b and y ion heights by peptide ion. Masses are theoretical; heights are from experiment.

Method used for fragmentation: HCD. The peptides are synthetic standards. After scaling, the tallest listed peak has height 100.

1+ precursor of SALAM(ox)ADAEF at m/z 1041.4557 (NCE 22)
272.160 4 b3
295.129 1 y2
343.198 11 b4
366.166 1 y3
481.193 1 y4
490.233 33 b5
552.230 4 y5
561.270 34 b6
676.297 51 b7
699.265 23 y6
747.334 60 b8
770.303 17 y7
876.377 100 b9
883.387 12 y8

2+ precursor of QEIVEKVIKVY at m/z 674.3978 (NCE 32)
182.081 81 y1
258.108 100 b2
281.150 45 y2
371.193 50 b3
409.245 56 y3
489.305 11 y8++
522.329 18 y4
545.847 11 y9++
583.861 15 b10++
599.304 8 b5
621.397 7 y5
749.492 17 y6
826.467 24 b7
878.535 23 y7
939.551 22 b8
977.603 27 y8
1090.687 13 y9

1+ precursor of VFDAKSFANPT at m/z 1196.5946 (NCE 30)
217.118 22 y2
247.144 22 b2
331.161 7 y3
362.171 100 b3
402.198 5 y4
433.208 60 b4
549.267 8 y5
561.303 35 b5
636.299 3 y6
648.335 66 b6
764.394 12 y7
795.404 30 b7
835.431 16 y8
866.441 71 b8
950.458 6 y9
980.484 69 b9
1077.536 11 b10
1097.526 3 y10

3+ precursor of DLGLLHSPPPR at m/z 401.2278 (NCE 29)
175.119 10 y1
229.118 17 b2
233.642 5 y4++
272.172 7 y2
286.140 5 b3
325.187 1 b6++
345.688 42 y6++
369.224 17 y3
402.230 13 y7++
458.772 4 y8++
466.277 100 y4
487.283 51 y9++
553.309 90 y5
690.368 30 y6
803.452 6 y7

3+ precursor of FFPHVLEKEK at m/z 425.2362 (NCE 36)
147.113 31 y1
265.132 3 b4++
267.150 100 y4++
276.155 21 y2
295.144 8 b2
404.250 31 y3
441.756 64 y7++
490.282 21 y8++
529.256 2 b4
533.293 24 y4
646.377 62 y5
745.445 69 y6
882.504 19 y7

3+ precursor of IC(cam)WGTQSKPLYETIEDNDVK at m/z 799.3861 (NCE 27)
147.113 18 y1
246.181 15 y2
274.122 65 b2
475.251 18 y4
590.278 7 y5
718.351 6 y12++
719.321 28 y6
782.399 15 y13++
825.915 9 y14++
832.405 17 y7
933.452 20 y8
940.468 13 y16++
968.979 28 y17++
1062.018 78 y18++
1062.495 100 y9
1142.034 15 y19++
1435.695 20 y12

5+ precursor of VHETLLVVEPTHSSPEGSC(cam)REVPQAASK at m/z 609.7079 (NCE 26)
147.113 4 y1
234.145 7 y2
237.135 6 b2
305.182 3 y3
329.186 44 y9+++
347.200 4 b6++
366.177 5 b3
376.219 2 y4
396.734 5 b7++
467.225 8 b4
505.912 6 y14+++
580.309 43 b5
609.620 46 y17+++
643.302 6 y18+++
645.317 10 y12++
675.653 100 y19+++
693.393 61 b6
709.838 2 y13++
718.668 25 y20+++
751.690 62 y21+++
758.365 7 y14++
784.713 28 y22+++
792.461 25 b7
801.881 7 y15++
815.401 2 b22+++
822.408 3 y23+++
845.397 11 y16++
890.438 79 b24+++
913.926 5 y17++
964.450 2 y18++
1012.976 8 y19++

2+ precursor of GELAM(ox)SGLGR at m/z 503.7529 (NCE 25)
175.119 3 y1
187.071 48 b2
232.140 17 y2
300.155 54 b3
318.660 12 y6++
345.224 6 y3
354.179 22 y7++
371.193 23 b4
402.246 24 y4
410.721 99 y8++
475.242 3 y9++
489.278 65 y5
518.228 11 b5
605.260 4 b6
636.313 85 y6
662.281 2 b7
707.350 100 y7
775.365 3 b8
820.435 33 y8
832.387 1 b9

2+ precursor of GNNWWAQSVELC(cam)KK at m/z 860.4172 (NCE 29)
147.113 5 y1
172.072 20 b2
275.208 11 y2
286.115 41 b3
435.238 26 y3
472.194 29 b4
548.323 28 y4
624.824 4 y10++
658.273 5 b5
677.365 24 y5
717.864 6 y11++
729.310 5 b6
774.885 5 y12++
776.433 11 y6
863.466 47 y7
991.524 37 y8
1062.561 100 y9
1248.641 71 y10

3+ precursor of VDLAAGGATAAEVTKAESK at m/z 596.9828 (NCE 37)
147.113 100 y1
215.103 17 b2
234.145 64 y2
328.187 57 b3
363.187 16 y3
434.225 44 y4
517.280 20 y10++
562.320 37 y5
567.804 21 y11++
660.344 32 y14++
663.367 60 y6
695.862 28 y15++
731.381 20 y16++
762.436 37 y7
891.478 51 y8
962.515 94 y9
1033.552 60 y10
1134.600 37 y11
1319.680 17 y14

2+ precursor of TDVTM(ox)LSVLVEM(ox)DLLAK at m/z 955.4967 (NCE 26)
147.113 10 y1
217.082 6 b2
218.150 21 y2
316.150 8 b3
331.234 15 y3
417.198 13 b4
444.318 6 y4
559.345 5 y5
564.233 22 b5
677.317 34 b6
706.380 14 y6
747.401 6 y13++
764.349 17 b7
797.925 19 y14++
835.423 56 y7
847.459 3 y15++
863.418 18 b8
934.491 62 y8
976.502 18 b9
1047.575 100 y9
1075.570 10 b10
1146.644 40 y10
1204.613 2 b11
1233.676 78 y11
1346.760 30 y12
1493.795 10 y13
1579.759 3 b14
1594.843 5 y14
1692.843 1 b15

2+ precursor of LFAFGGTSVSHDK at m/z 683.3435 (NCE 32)
147.113 6 y1
261.160 100 b2
262.140 7 y2
332.197 52 b3
387.193 1 y7++
399.199 16 y3
415.704 2 y8++
444.215 8 y9++
479.265 1 b4
486.231 30 y4
517.749 18 y10++
553.267 16 y11++
585.299 8 y5
626.801 7 y12++
672.331 16 y6
773.379 10 y7
830.400 24 y8
887.422 99 y9
1034.490 65 y10
1105.527 75 y11
1252.596 7 y12

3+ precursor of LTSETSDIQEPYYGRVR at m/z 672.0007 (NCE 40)
175.119 72 y1
215.139 38 b2
274.187 10 y2
430.288 3 y3
455.748 91 y7++
487.310 8 y4
520.270 10 y8++
584.299 21 y9++
640.841 100 y10++
650.373 9 y5
698.354 14 y11++
734.320 3 b7
741.870 28 y12++
792.394 39 y13++
813.437 6 y6
856.916 11 y14++
900.432 41 y15++
910.489 47 y7
950.955 14 y16++
1039.532 12 y8
1167.591 8 y9